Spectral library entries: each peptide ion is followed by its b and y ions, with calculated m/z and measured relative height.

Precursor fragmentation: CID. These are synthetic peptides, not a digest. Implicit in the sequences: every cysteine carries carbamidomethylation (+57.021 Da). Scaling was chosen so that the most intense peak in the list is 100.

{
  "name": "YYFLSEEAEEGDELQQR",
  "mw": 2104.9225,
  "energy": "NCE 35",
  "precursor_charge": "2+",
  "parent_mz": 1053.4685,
  "productMz": [303.178, 327.134, 431.236, 474.202, 544.320, 552.252, 587.286, 673.363, 674.318, 760.329, 788.390, 803.361, 816.871, 845.411, 890.405, 932.404, 971.937, 974.454, 1003.441, 1103.496, 1132.483, 1174.533, 1261.526, 1303.576, 1318.547, 1432.619, 1433.574, 1519.651, 1562.617, 1632.735, 1675.701, 1803.760, 1931.818],
  "intensity": [5, 4, 22, 9, 17, 1, 7, 20, 12, 6, 22, 7, 2, 100, 19, 10, 5, 54, 16, 36, 26, 27, 33, 23, 5, 14, 21, 27, 11, 6, 10, 8, 3],
  "label": ["y2", "b2", "y3", "b3", "y4", "y9++", "b4", "y5", "b5", "y13++", "y6", "b6", "y14++", "y7", "y15++", "b7", "y16++", "y8", "b8", "y9", "b9", "y10", "b10", "y11", "b11", "y12", "b12", "y13", "b13", "y14", "b14", "b15", "b16"]
}

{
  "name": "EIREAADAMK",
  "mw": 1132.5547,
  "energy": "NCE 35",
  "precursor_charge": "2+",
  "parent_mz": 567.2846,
  "productMz": [278.153, 300.161, 349.190, 393.193, 399.235, 428.712, 446.221, 464.217, 494.232, 502.763, 528.278, 535.254, 599.315, 606.292, 670.352, 735.334, 785.379, 856.416, 891.435, 987.456],
  "intensity": [7, 1, 39, 1, 2, 3, 2, 4, 1, 100, 4, 48, 3, 3, 4, 3, 65, 27, 1, 43],
  "label": ["y2", "b5++", "y3", "b7++", "b3", "b8++", "y8++", "y4", "b9++", "y9++", "b4", "y5", "b5", "y6", "b6", "y7", "b7", "b8", "y8", "b9"]
}

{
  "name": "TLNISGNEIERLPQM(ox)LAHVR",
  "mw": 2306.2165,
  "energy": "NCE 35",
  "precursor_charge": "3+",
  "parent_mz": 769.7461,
  "productMz": [329.182, 371.705, 411.246, 442.266, 482.283, 484.261, 529.298, 540.803, 586.320, 595.367, 614.320, 618.853, 670.862, 683.375, 700.362, 719.388, 739.917, 742.403, 783.418, 804.438, 829.405, 856.935, 861.459, 870.461, 889.970, 913.477, 933.486, 942.489, 948.996, 967.514, 990.028, 1017.525, 1047.050, 1067.060, 1071.532, 1080.598, 1340.717],
  "intensity": [7, 1, 2, 4, 3, 4, 2, 1, 3, 3, 5, 4, 4, 9, 2, 5, 18, 17, 1, 6, 3, 2, 8, 2, 38, 2, 100, 4, 2, 13, 27, 4, 70, 5, 2, 3, 3],
  "label": ["b3", "y6++", "y3", "b4", "y4", "y8++", "b5", "y9++", "b6", "y5", "b11++", "y10++", "b12++", "y11++", "b7", "b13++", "y12++", "y6", "b14++", "y13++", "b8", "b15++", "y14++", "y7", "y15++", "b16++", "y16++", "b9", "b17++", "y8", "y17++", "b18++", "y18++", "b19++", "b10", "y9", "b12"]
}